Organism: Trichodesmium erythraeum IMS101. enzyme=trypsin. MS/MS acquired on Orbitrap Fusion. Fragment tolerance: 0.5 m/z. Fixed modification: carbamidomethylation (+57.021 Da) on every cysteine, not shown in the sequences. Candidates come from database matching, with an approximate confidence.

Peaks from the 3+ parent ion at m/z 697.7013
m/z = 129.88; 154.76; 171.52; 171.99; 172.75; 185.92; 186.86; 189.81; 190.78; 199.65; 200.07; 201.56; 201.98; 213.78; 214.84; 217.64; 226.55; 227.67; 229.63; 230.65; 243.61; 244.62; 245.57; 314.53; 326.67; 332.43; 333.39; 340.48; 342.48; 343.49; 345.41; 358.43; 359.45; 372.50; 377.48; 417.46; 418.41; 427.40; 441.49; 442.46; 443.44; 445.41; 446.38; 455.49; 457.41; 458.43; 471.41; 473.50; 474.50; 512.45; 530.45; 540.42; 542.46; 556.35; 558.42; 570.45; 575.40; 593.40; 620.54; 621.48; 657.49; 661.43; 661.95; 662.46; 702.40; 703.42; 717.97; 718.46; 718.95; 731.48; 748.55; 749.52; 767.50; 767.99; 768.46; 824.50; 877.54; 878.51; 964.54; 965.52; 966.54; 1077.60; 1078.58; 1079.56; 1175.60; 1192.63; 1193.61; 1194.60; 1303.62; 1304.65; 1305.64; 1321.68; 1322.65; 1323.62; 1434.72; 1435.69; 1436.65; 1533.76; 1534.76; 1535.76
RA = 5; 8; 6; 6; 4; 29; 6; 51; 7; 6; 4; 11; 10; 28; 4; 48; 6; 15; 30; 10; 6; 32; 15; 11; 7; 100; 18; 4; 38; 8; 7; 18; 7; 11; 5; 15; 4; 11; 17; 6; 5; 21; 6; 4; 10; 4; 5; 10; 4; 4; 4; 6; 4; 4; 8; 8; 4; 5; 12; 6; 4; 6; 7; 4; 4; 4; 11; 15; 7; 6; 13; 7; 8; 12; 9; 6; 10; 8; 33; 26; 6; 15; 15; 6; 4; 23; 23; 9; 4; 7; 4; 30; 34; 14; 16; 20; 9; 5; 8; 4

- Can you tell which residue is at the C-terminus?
  Lysine, i.e. K.

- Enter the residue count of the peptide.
  A total of 18 residues.

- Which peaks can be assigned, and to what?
  558.42 is b5; 620.54 is y5; 621.48 is y5 isotope; 657.49 is b6; 661.43 is y11^2; 717.97 is y12^2; 731.48 is y6-NH3; 748.55 is y6; 749.52 is y6 isotope; 767.50 is y13^2; 877.54 is y7; 964.54 is y8; 965.52 is y8 isotope; 1077.60 is y9; 1175.60 is y10-NH3; 1192.63 is y10; 1304.65 is y11-NH3; 1305.64 is y11-NH3 isotope; 1321.68 is y11; 1434.72 is y12; 1533.76 is y13

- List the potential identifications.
  SEDLIVIEDLSEQFTKPK
Match probability: 0.99
Runners-up: n/a

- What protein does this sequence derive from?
  Large ribosomal subunit protein uL4 (rplD, Q110A8), residues 118 to 135.

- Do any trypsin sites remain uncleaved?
  Zero missed sites.

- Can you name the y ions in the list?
  y5, y6, y7, y8, y9, y10, y11, y12 and y13.